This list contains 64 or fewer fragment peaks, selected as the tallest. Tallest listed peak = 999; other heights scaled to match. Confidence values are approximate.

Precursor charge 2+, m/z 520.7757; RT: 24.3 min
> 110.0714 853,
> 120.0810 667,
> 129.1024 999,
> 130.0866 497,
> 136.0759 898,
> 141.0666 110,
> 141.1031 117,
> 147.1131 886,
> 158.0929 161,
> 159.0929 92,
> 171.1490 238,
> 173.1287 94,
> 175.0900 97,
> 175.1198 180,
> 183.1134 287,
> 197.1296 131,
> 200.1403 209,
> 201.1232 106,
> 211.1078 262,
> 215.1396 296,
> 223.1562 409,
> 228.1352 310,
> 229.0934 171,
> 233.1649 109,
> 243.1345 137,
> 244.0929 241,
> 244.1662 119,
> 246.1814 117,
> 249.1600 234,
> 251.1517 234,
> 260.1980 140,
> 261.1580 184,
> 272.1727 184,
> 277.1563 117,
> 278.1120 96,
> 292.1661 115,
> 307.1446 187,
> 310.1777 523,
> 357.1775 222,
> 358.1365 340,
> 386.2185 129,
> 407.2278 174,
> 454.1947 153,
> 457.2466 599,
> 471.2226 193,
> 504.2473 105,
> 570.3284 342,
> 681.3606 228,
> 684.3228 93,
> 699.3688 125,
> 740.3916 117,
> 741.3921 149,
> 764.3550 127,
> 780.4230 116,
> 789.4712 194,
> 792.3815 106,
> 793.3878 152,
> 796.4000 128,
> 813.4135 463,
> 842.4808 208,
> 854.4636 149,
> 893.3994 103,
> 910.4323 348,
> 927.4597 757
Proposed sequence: INNEIFYK, secure
Calculated mass: 1039.5338 Da
Cleavages seen: 7 of 7
Order not fixed by the main ion series: none
Assignments: 129.1024 (y1-H2O); 136.0759 (immonium Y); 147.1131 (y1); 927.4597 (y7); 120.0810 (immonium F); 457.2466 (y3); 310.1777 (y2); 130.0866 (y1-NH3); 813.4135 (y6); 910.4323 (y7-NH3); 570.3284 (y4); 358.1365 (NNE internal); 228.1352 (b2); 215.1396 (EI-CO internal); 211.1078 (b2-NH3); 244.0929 (NE internal); 681.3606 (y5-H2O); 357.1775 (NEI internal); 200.1403 (a2); 471.2226 (b4); 261.1580 (IF internal); 229.0934 (NN internal); 454.1947 (b4-NH3); 243.1345 (EI internal); 796.4000 (y6-NH3); 699.3688 (y5); 277.1563 (y4-NH3^2); 292.1661 (y2-H2O); 233.1649 (IF-CO internal); 504.2473 (NEIF internal)

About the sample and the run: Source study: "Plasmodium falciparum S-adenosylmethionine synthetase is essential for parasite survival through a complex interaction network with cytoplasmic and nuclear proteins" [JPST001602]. The sample: organism: Plasmodium falciparum; strain: NF54; extract: streptavidin pull-down of biotinylated proteins; method: nanoLC-MS/MS Orbitrap Exploris 480 DDA positive mode. Proteins were proteolysed with trypsin. How were the ions fragmented? By HCD.